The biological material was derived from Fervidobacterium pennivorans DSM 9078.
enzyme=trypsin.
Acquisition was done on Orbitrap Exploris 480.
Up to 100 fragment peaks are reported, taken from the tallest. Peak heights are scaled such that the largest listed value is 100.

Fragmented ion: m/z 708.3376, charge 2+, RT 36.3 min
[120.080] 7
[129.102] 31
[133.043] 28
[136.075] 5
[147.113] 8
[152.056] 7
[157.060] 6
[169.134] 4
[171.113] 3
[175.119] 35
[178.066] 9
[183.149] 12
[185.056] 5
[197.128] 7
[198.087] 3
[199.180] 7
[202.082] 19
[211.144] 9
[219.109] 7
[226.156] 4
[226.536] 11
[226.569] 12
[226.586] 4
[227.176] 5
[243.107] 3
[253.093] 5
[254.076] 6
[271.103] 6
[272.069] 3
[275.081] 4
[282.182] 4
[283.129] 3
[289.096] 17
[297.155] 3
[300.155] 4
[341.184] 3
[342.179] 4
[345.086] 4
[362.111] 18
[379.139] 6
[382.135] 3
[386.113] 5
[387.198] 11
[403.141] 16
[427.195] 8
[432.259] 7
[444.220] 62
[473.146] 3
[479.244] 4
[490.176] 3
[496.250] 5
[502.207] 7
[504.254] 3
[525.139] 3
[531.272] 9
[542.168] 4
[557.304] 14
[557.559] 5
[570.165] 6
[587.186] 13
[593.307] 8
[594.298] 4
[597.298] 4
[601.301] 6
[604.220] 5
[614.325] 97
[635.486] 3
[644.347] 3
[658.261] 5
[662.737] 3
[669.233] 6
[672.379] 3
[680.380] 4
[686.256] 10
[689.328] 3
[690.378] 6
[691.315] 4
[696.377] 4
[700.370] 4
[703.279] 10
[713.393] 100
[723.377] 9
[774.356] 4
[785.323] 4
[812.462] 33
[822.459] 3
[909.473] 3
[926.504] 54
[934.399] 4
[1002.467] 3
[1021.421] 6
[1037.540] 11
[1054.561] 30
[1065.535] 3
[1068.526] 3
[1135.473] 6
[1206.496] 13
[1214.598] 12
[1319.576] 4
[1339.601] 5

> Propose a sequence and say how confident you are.
SNC[Carbamidomethyl]QNVVGLGPDR, 99%

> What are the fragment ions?
y7: 713.393
y6: 614.325
y4: 444.220
y9: 926.504
y1: 175.119
y8: 812.462
y10: 1054.561
immonium C(cam): 133.043
b2: 202.082
b3: 362.111
C[Carbamidomethyl]Q internal: 289.096
NC[Carbamidomethyl]Q internal: 403.141
y5: 557.304
b5-17: 587.186
y11: 1214.598
y10-17: 1037.540
y3: 387.198
b6: 703.279
b6-17: 686.256
y4-17: 427.195
C[Carbamidomethyl]QNV internal: 502.207
b5: 604.220
b2-17: 185.056
b3-17: 345.086
y6-17: 597.298
QNV internal: 342.179
NC[Carbamidomethyl] internal: 275.081
b7-17: 785.323
y9-17: 909.473
b4-17: 473.146
QN internal: 243.107
b4: 490.176
GL internal: 171.113

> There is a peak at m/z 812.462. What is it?
For m/z 812.462, the assignment is y8: the last 8 residues (VVGLGPDR), charge 1+.

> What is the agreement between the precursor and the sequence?
-1.2 ppm, based on a calculated m/z of 708.3384.

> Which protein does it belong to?
(P)ppGpp synthetase, RelA/SpoT family (Ferpe_1362, H9UD45), residues 643 to 655.